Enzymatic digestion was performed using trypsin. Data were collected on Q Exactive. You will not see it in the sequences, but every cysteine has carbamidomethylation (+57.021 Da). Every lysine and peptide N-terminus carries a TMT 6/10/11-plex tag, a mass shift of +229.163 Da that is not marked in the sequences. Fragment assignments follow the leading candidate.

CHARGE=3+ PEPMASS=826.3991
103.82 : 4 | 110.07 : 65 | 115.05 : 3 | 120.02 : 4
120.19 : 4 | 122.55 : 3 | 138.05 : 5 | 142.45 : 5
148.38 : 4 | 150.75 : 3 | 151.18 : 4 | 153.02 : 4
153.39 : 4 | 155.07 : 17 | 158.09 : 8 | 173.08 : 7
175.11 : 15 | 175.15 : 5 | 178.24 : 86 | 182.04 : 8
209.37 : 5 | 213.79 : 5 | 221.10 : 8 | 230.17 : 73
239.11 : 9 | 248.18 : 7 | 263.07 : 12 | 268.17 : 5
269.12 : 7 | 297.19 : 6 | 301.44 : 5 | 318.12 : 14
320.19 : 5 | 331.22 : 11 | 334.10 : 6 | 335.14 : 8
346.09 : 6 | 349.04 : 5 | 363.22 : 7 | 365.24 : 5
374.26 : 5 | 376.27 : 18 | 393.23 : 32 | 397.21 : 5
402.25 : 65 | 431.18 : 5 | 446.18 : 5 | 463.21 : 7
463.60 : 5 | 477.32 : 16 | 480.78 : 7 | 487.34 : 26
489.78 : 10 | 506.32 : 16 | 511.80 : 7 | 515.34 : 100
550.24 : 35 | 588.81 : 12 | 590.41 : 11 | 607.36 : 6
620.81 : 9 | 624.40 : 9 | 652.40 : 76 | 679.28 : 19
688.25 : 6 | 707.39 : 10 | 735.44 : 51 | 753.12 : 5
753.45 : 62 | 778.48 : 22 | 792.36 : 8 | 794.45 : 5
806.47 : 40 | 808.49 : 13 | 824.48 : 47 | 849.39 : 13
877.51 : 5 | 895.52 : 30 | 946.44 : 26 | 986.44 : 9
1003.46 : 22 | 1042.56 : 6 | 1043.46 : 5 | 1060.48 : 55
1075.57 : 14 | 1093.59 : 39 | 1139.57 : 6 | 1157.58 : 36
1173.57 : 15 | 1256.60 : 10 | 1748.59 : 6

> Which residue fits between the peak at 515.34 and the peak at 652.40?
Gap: 137.06 | Match: histidine (H) | Residue mass: 137.06

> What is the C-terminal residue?
Residue: arginine (R).

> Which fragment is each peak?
[(463.21, "y3"), (550.24, "y4"), (679.28, "y5"), (792.36, "y6"), (849.39, "y7"), (946.44, "y8"), (1003.46, "y9"), (1060.48, "y10"), (1173.57, "y11"), (331.22, "b1"), (402.25, "b2"), (515.34, "b3"), (652.40, "b4"), (753.45, "b5"), (824.48, "b6"), (895.52, "b7"), (1042.56, "b8"), (1157.58, "b9"), (318.12, "y2-NH3"), (446.18, "y3-NH3"), (986.44, "y9-NH3"), (1043.46, "y10-NH3"), (1256.60, "y12-CH4SO"), (735.44, "b5-H2O"), (806.47, "b6-H2O"), (877.51, "b7-H2O"), (1093.59, "b9-CH4SO"), (1139.57, "b9-H2O"), (374.26, "a2"), (487.34, "a3"), (624.40, "a4"), (221.10, "internal HT-H2O"), (239.11, "internal HT"), (263.07, "internal M(ox)D"), (268.17, "internal PGI"), (269.12, "internal GGPG"), (397.21, "internal PGIE"), (110.07, "H immonium"), (230.17, "intact tag")]

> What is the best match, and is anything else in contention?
{"TAIHTAAM(ox)DM(ox)LGGPGIESQCR": "99%"}

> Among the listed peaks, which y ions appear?
y3, y4, y5, y6, y7, y8, y9, y10 and y11.

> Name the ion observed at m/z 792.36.
What appears at m/z 792.36 is y6, namely the last 6 residues (IESQCR), charge 1+.